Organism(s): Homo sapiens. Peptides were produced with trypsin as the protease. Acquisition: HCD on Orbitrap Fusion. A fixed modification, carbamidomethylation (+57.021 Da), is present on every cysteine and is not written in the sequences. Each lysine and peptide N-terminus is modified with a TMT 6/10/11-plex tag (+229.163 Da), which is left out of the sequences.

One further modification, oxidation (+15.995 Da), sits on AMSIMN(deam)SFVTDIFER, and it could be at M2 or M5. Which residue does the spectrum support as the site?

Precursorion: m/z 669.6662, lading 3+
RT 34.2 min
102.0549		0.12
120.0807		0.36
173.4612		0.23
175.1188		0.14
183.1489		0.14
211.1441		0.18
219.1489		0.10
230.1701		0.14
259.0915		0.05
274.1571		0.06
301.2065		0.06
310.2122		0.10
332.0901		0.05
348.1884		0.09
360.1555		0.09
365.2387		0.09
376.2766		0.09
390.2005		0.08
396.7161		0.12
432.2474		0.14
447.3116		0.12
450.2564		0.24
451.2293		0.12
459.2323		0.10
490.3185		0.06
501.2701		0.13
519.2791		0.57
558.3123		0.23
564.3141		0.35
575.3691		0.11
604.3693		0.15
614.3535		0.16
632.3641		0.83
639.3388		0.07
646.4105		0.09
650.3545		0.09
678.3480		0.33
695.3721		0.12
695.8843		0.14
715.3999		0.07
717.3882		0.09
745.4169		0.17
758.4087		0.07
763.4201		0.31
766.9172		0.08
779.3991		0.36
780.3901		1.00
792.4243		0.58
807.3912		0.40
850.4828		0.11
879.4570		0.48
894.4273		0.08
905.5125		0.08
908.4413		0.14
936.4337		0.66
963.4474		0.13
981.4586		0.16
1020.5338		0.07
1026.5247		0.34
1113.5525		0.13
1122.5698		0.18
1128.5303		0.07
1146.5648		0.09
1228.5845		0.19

Compatible with b(2) at 432.2474, b(3) at 519.2791 and b(4) at 632.3641: M5. Not compatible: M2. Assigned site M5: AMSIM(ox)N(deam)SFVTDIFER.

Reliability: 0.99
Assignments:
780.3901,y(6)
632.3641,b(4)
519.2791,b(3)
879.4570,y(7)
779.3991,b(5)
120.0807,imm(F)
564.3141,y(4)
1026.5247,y(8)
1228.5845,y(10)
614.3535,b(4)-H2O
981.4586,b(7)
604.3693,a(4)
432.2474,b(2)
230.1701,tag ion
175.1188,y(1)
501.2701,b(3)-H2O
963.4474,b(7)-H2O
1113.5525,y(9)
102.0549,imm(E)
451.2293,y(3)
390.2005,internal-IFE
894.4273,b(6)
715.3999,b(5)-CH4SO
1128.5303,b(8)
301.2065,b(1)